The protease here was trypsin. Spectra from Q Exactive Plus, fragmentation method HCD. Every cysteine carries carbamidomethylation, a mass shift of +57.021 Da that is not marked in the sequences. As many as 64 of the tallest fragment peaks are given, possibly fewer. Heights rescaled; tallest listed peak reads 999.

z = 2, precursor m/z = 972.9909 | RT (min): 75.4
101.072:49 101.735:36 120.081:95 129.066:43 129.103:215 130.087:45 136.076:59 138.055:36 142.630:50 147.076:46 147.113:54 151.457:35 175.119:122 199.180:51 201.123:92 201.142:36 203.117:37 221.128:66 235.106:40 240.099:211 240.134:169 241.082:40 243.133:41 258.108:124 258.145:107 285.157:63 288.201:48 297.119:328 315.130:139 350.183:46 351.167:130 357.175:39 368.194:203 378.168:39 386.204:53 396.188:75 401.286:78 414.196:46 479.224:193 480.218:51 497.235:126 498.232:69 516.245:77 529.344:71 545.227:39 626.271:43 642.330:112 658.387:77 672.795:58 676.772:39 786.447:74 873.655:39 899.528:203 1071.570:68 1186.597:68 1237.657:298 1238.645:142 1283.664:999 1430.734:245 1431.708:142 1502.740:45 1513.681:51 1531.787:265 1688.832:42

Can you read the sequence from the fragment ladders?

For the precursor at m/z 972.9909 in charge state 2+, the neutral mass is 1943.967 Da.

The y ladder begins at 19.018 (water plus a proton) and is read from the C-terminus:
y1 175.119: +156.101 = R
y2 288.201: +113.082 = L/I
y3 401.286: +113.085 = L/I
y4 529.344: +128.058 = Q
y5 658.387: +129.043 = E
y6 786.447: +128.060 = Q
y7 899.528: +113.081 = L/I
y9 1071.570: +172.042 = maybe D + G; order not shown
y10 1186.597: +115.027 = a mass that would fit D
y11 1283.664: +97.067 = P
y12 1430.734: +147.070 = F
y13 1531.787: +101.053 = T
Going from the last y ion to the whole peptide (MH+): 413.19 = an open gap

b ladder from the N-terminus, baseline proton = 1.007:
b2 258.108: +257.101 = maybe A + W, or C(+57.02) + P, or E + Q; order not shown
b3 315.130: +57.022 = G
b4 414.196: +99.066 = V

That gives <257.101>GVTFP<115.027><172.042>LQEQLLR; these steps do not settle the rest. L is written for L/I.

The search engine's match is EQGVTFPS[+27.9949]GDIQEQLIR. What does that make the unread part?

257.101 Da is EQ, whose residues add up to 257.101.
115.027 Da is S[+27.9949], whose residues add up to 115.027.
172.042 Da is GD, whose residues add up to 172.048.
Total: 1943.959 Da calculated, 1943.967 Da from the precursor.

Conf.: highly likely, 90%
Identified fragments: immonium Q = 101.072 | immonium F = 120.081 | y1 = 175.119 | int VT = 201.123 | b2-H2O = 240.099 | int GVT-H2O = 240.134 | b2-NH3 = 241.082 | b2 = 258.108 | int GVT = 258.145 | int QGV = 285.157 | y2 = 288.201 | b3-H2O = 297.119 | b3 = 315.130 | int DIQ = 357.175 | a4 = 386.204 | b4-H2O = 396.188 | y3 = 401.286 | b4 = 414.196 | b5-H2O = 497.235 | y4 = 529.344 | y11(2+) = 642.330 | y5 = 658.387 | y6 = 786.447 | y7 = 899.528 | y9 = 1071.570 | y10 = 1186.597 | y11 = 1283.664 | y12 = 1430.734 | y13 = 1531.787